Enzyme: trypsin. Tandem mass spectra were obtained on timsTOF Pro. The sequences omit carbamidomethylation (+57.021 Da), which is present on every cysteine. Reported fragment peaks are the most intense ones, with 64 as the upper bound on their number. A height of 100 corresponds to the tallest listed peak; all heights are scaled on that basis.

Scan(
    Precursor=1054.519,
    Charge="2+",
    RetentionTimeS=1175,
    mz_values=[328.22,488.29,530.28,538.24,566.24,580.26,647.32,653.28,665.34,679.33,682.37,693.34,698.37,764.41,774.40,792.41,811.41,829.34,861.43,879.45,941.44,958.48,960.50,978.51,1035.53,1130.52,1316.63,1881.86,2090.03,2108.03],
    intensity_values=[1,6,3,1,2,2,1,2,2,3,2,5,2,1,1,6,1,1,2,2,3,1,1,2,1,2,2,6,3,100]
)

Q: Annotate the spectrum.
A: 488.29 (y4), 682.37 (y6), 811.41 (y7), 958.48 (y8), 1130.52 (y10), 1316.63 (y12), 1881.86 (y17), 941.44 (y17^2+), 328.22 (b3), 530.28 (b5), 693.34 (b6), 792.41 (b7), 879.45 (b8), 978.51 (b9), 1035.53 (b10), 665.34 (y6-NH3), 774.40 (b7-H2O), 861.43 (b8-H2O), 960.50 (b9-H2O), 764.41 (a7), 2108.03 (precursor)

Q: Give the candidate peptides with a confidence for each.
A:
#1 LITSDYVSVGDFEGHPMLK	high, 99%